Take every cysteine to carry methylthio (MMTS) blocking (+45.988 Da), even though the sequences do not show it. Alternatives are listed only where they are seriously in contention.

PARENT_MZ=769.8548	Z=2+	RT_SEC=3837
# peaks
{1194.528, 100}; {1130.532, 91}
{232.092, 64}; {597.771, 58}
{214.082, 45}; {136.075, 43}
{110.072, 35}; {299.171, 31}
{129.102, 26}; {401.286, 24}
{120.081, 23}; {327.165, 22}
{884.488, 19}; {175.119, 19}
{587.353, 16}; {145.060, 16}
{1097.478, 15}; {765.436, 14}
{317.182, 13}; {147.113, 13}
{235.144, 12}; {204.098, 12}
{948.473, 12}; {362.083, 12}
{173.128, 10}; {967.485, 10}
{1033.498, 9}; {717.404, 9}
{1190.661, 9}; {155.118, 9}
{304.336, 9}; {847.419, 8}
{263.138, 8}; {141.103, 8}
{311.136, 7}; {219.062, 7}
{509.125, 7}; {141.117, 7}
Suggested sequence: SGSIPCDM[+15.9949]VADILR [very high, 99%]
PTMs: oxidation on M8 | Formula: C62H107N17O22S3 | Theoretical neutral mass: 1537.6939 Da | Error: +0.8 ppm | Share of listed intensity explained: 61% | Bonds covered: 8 of 13 | Protein: Troponin C-like (LOC103516874, A0A3Q0J911) | Position in protein: 54-67 | Observed mass: 1537.695 Da | Order not fixed by the main ion series: S1-G2, D7-V9, A10-D11
Explained peaks: 175.12 y1, 401.29 y3, 587.35 y5, 948.47 y8, 1097.48 y9, 1194.53 y10, 597.77 y10²⁺, 145.06 b2, 232.09 b3, 884.49 y8-CH4SO, 1130.53 y10-CH4SO, 214.08 b3-H2O, 327.17 b4-H2O, 204.10 a3, 362.08 internal PCD

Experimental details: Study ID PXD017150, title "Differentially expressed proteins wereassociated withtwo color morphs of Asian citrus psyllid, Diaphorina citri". The origin of the sample is Diaphorina citri. The protease used was trypsin. Instrument: Q Exactive.